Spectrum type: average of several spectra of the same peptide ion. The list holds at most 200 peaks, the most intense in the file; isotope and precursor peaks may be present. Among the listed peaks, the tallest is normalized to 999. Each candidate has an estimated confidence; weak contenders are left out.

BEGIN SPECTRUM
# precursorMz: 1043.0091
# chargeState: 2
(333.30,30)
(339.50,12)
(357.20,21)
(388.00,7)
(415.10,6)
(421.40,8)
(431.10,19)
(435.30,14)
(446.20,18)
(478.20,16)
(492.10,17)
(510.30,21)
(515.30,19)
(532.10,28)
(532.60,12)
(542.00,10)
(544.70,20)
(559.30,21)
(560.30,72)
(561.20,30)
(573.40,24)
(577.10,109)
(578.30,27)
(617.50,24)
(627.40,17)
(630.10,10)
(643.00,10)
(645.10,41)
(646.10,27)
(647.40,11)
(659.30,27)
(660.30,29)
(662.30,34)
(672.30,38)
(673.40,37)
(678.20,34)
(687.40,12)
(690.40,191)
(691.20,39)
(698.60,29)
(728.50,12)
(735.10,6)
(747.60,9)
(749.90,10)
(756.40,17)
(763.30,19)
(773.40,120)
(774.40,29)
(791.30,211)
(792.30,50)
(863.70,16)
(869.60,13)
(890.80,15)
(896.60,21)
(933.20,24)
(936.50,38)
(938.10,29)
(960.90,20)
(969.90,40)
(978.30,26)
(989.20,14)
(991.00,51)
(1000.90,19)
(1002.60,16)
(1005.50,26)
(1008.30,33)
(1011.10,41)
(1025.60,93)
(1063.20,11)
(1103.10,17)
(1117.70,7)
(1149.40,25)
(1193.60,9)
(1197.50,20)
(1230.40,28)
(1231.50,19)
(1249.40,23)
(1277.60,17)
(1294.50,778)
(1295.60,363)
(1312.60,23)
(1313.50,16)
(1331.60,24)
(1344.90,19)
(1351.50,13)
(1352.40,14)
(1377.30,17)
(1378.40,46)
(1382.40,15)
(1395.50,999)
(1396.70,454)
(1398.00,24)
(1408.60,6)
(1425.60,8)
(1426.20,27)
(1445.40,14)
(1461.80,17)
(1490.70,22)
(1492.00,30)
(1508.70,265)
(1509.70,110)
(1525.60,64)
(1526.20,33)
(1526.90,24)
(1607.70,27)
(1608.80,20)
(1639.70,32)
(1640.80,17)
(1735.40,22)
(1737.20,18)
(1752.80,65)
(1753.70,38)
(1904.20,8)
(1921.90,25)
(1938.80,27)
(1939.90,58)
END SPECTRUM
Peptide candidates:
1. GYQEVITPNM[+15.9949]YNVNLWK [99%]
Modifications: oxidation on M10 | Formula: C95H141N23O28S | Explained intensity: 70% | Protein: Threonine--tRNA ligase, cytoplasmic (ths1, P87144) | Organism: Schizosaccharomyces pombe
Marked peaks: 560.30 [y4], 659.30 [y5], 773.40 [y6], 936.50 [y7], 1197.50 [y9], 1294.50 [y10], 1395.50 [y11], 1508.70 [y12], 1607.70 [y13], 577.10 [b5], 690.40 [b6], 791.30 [b7], 1149.40 [b10], 1312.60 [b11], 1525.60 [b13], 1639.70 [b14], 1752.80 [b15], 1938.80 [b16], 1490.70 [y12-18], 559.30 [b5-18], 672.30 [b6-18], 1921.90 [b16-17], 662.30 [a6], 561.20 [y4 M+1], 792.30 [b7 M+1], 1295.60 [y10 M+1], 1313.50 [b11 M+1], 1396.70 [y11 M+1], 1509.70 [y12 M+1], 1608.80 [y13 M+1], 1640.80 [b14 M+1], 1753.70 [b15 M+1]

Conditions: Biological source: Schizosaccharomyces pombe. The fragmentation method was CID. Expect fragment mass errors of up to 0.5 m/z.